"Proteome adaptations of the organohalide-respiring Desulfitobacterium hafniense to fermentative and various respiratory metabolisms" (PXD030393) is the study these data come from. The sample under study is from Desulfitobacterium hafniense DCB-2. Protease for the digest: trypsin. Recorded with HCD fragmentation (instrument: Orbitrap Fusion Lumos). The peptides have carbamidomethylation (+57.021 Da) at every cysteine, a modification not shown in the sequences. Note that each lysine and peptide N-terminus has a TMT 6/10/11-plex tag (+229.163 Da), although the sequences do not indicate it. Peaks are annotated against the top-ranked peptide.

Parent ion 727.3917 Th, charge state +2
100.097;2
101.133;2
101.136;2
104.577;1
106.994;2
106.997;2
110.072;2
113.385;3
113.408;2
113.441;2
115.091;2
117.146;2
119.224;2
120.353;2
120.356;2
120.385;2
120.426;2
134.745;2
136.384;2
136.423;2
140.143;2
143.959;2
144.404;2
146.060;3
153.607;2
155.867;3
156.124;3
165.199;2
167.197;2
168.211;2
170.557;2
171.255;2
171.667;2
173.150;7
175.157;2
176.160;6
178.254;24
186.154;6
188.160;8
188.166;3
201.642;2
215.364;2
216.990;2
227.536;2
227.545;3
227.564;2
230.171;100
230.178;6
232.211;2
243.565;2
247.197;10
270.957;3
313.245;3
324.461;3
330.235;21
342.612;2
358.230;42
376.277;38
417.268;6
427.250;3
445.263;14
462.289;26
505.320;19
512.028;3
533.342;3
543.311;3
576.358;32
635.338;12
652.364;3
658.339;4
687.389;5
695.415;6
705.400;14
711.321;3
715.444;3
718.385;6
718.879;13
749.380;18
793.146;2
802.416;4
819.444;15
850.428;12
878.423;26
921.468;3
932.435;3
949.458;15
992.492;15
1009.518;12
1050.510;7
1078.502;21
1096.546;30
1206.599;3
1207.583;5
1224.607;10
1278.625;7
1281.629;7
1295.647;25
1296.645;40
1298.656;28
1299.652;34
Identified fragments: 376.28: y1; 505.32: y2; 576.36: y3; 705.40: y4; 819.44: y5; 1009.52: y6; 1096.55: y7; 358.23: b1; 445.26: b2; 635.34: b3; 749.38: b4; 878.42: b5; 949.46: b6; 1078.50: b7; 687.39: y4-18; 802.42: y5-17; 992.49: y6-17; 427.25: b2-18; 932.44: b6-17; 330.24: a1; 417.27: a2; 850.43: a5; 921.47: a6; 1050.51: a7; 718.39: p-18^2; 718.88: p-17^2; 230.17: tag ion
Call: QSW[+3.9949]NEAEK
Match confidence: strong, 90%
Modifications: oxidation to kynurenine on W3
Elemental formula: C57[13C]8H102N14[15N]2O21
Theoretical neutral mass: 1452.7615 Da
Explained intensity: 57%
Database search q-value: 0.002
Source protein: ATP-dependent endonuclease of the OLD family-like protein (Dhaf_4449, B8FVQ2)
Protein positions: 116-123
Neutral mass: 1452.769 Da